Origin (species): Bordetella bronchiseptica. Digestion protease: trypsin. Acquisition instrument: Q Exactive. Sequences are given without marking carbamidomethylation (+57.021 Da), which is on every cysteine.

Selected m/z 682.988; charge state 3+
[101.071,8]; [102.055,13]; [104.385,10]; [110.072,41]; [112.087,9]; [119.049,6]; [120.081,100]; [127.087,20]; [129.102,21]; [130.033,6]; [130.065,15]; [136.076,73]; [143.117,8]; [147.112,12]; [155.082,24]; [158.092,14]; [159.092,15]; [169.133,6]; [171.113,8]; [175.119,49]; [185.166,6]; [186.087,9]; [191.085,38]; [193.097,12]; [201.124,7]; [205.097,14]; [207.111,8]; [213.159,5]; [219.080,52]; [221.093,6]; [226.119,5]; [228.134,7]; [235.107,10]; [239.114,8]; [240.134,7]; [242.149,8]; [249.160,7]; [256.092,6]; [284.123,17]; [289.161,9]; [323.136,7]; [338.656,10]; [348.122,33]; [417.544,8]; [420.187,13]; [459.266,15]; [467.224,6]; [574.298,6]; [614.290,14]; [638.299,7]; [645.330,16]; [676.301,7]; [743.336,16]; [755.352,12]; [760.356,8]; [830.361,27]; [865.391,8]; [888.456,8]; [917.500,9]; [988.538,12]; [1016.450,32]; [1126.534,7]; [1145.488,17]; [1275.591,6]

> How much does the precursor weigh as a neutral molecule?
Multiplying (m/z − 1.00728) by 3 gives a neutral mass of 2045.942 Da.

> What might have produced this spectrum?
{"FGIGYSFSANDKDADAVNR": "almost certain, 99%"}

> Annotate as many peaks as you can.
- immonium F, 120.081
- immonium Y, 136.076
- y_1, 175.119
- b_16++, 830.361
- y_6, 645.330
- y_7-NH3, 743.336
- y_4, 459.266
- b_2, 205.097
- y_1-NH3, 158.092
- internal FSAN, 420.187
- y_14++, 755.352
- immonium R-NH3, 112.087
- y_2, 289.161
- y_7, 760.356
- y_16++, 865.391
- y_8, 888.456
- y_12++, 638.299
- internal GIG, 228.134
- y_12, 1275.591
- y_5, 574.298

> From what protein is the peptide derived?
N-acetyltransferase YedL (L490_3623, A0ABR4RMM7), residues 179 to 197.

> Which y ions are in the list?
y1, y2, y4, y5, y6, y7, y8, y12, y14 and y16.

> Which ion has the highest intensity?
The peak at m/z 120.081 is assigned to immonium F, which represents the immonium ion of phenylalanine.